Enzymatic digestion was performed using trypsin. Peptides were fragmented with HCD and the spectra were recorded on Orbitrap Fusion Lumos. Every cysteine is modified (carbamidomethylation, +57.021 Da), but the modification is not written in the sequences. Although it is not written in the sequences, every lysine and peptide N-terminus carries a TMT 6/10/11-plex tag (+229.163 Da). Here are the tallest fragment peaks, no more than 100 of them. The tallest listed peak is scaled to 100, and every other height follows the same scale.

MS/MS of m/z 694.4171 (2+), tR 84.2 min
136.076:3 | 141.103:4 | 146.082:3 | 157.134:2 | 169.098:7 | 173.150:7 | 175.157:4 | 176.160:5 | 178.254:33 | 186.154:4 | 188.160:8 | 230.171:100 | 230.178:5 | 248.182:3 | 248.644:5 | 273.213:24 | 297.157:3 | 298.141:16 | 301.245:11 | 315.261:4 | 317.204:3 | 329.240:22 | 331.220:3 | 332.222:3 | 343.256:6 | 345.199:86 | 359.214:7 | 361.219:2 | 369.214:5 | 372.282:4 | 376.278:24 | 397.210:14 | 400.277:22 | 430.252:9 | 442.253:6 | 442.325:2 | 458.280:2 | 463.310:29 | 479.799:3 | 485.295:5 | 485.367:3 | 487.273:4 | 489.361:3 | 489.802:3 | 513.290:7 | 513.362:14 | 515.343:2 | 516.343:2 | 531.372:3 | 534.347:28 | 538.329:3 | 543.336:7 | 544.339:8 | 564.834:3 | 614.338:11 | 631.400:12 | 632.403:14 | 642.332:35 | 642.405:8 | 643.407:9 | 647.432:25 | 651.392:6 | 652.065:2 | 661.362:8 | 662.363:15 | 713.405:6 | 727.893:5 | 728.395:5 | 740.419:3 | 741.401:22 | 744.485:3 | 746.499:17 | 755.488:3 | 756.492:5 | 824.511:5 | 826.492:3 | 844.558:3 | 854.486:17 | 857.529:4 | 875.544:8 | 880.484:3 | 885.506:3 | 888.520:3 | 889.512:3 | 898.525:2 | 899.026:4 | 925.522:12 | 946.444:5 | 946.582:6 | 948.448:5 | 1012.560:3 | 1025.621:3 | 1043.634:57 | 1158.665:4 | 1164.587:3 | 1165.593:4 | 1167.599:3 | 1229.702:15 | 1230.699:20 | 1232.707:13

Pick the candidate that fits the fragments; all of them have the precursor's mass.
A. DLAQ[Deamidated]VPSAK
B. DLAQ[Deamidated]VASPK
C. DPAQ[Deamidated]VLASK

C (DPAQ[Deamidated]VLASK).

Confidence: very high, 99%
Peak identities:
  230.17 intact tag
  345.20 b_1
  1043.63 y_8
  642.33 b_4
  463.31 y_2
  534.35 y_3
  647.43 y_4
  376.28 y_1
  741.40 b_5
  854.49 b_6
  746.50 y_5
  298.14 PAQ[Deamidated] internal
  397.21 PAQ[Deamidated]V internal
  925.52 b_7
  614.34 a_4
  875.54 y_6
  513.29 b_3
  713.41 a_5
  442.25 b_2
  946.58 y_7
  485.30 a_3
  857.53 y_6-H2O
  1012.56 b_8
  1025.62 y_8-H2O
  317.20 a_1
  826.49 a_6